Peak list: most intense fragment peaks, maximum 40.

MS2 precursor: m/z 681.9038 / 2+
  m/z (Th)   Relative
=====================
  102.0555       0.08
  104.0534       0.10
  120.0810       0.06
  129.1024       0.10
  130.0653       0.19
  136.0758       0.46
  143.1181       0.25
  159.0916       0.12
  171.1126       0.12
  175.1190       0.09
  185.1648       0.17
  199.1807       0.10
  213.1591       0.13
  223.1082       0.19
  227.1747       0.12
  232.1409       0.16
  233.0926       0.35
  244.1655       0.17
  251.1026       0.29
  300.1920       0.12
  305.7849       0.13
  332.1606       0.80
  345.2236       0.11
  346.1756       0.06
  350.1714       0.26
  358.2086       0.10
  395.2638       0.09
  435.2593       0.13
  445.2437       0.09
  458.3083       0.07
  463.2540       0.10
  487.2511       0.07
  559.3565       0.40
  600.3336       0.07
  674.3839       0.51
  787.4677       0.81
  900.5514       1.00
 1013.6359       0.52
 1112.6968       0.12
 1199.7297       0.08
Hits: {"YSVILLDTLLGR": "almost certain"}
Chemical formula: C63H107N15O18; Monoisotopic mass: 1361.7919 Da; Precursor error: +0.9 ppm; Intensity explained: 85%; Cleavages seen: 11 of 11; Protein: Pulmonary surfactant-associated protein B (SFTPB, P07988); Species: Homo sapiens; Precursor neutral mass: 1361.793 Da; Stretches of unproven order: none
Fragment matches:
Y immonium 136.0758
int. LG-CO 143.1181
int. LG 171.1126
y1 175.1190
int. VI-CO 185.1648
int. IL-CO 199.1807
int. VI 213.1591
a2 223.1082
int. IL 227.1747
y2 232.1409
b2-H2O 233.0926
b2 251.1026
int. SVI 300.1920
b3-H2O 332.1606
y3 345.2236
b3 350.1714
a4 435.2593
b4-H2O 445.2437
y4 458.3083
b4 463.2540
y5 559.3565
y6 674.3839
y7 787.4677
y8 900.5514
y9 1013.6359
y10 1112.6968
y11 1199.7297

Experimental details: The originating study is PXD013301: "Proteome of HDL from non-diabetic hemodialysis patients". The sample was taken from Homo sapiens. The sample: material: HDL from plasma; clinical group: hemodialysis, non-diabetic. Protein cleavage by trypsin. MS used: Q Exactive.